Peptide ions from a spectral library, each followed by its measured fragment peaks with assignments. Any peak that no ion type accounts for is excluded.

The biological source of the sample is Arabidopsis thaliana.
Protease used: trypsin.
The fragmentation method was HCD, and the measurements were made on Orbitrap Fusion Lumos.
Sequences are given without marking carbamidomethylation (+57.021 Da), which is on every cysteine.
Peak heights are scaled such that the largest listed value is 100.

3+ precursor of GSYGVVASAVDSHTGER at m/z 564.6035
110.071 9 imm(H)
136.075 100 imm(Y)
143.117 18 internal-VA-CO
159.076 11 internal-AS
171.112 14 internal-VA
175.118 29 y1
199.144 8 internal-VV
221.091 18 internal-YG
223.108 7 y4-NH3++
256.164 14 internal-GVV
290.114 17 b3-H2O
343.664 8 y6++
361.183 12 y3
365.144 20 b4
441.711 8 y8-H2O++
446.204 8 b5-H2O
450.713 9 y8++
462.230 11 y4
486.228 16 y9++
520.742 12 y10-H2O++
529.745 31 y10++
599.289 13 y5
605.798 8 y12-H2O++
614.801 25 y12++
686.323 33 y6
801.348 57 y7
900.417 36 y8
971.450 21 y9
1058.484 32 y10
1129.522 28 y11
Match probability: 0.99